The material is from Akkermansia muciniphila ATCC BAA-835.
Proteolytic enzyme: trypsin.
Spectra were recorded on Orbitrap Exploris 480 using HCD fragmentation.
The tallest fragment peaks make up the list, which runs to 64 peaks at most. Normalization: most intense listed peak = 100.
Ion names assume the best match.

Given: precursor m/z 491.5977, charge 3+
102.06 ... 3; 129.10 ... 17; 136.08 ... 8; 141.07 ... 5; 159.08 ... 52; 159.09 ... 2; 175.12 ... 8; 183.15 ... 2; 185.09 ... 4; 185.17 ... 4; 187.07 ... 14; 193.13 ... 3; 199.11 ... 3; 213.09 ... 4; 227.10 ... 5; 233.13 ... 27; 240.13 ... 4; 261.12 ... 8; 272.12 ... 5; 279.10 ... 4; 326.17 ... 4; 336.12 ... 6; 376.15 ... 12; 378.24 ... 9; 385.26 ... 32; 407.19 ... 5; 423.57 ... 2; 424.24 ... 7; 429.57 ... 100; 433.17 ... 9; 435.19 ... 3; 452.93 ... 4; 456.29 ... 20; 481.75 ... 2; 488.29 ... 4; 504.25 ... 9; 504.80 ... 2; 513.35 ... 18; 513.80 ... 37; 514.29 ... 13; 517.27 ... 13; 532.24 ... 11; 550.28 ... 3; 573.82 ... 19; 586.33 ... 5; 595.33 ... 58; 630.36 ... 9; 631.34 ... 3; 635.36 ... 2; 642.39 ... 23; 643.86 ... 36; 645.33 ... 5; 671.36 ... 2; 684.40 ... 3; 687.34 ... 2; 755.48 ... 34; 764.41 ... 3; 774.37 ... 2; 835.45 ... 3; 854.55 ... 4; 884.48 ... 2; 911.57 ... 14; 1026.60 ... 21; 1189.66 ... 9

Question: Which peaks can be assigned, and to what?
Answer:
| m/z | ion |
|---|---|
| 102.06 | imm E |
| 136.08 | imm Y |
| 159.08 | a2 |
| 175.12 | y1 |
| 187.07 | b2 |
| 193.13 | y3++ |
| 233.13 | int(PY-CO) |
| 261.12 | int(PY) |
| 272.12 | int(DGV) |
| 279.10 | int(YD) |
| 336.12 | int(YDG) |
| 376.15 | int(PYD) |
| 378.24 | y6++ |
| 385.26 | y3 |
| 429.57 | y11+++ |
| 433.17 | int(PYDG) |
| 435.19 | int(YDGV) |
| 456.29 | y8++ |
| 504.80 | y9-H2O++ |
| 513.35 | y4 |
| 513.80 | y9++ |
| 532.24 | int(PYDGV) |
| 586.33 | y10-H2O++ |
| 595.33 | y10++ |
| 642.39 | y5 |
| 643.86 | y11++ |
| 645.33 | int(PYDGVL) |
| 755.48 | y6 |
| 854.55 | y7 |
| 911.57 | y8 |
| 1026.60 | y9 |
| 1189.66 | y10 |

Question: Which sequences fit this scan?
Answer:
1. DAPYDGVLEKPLR (prob. 99%)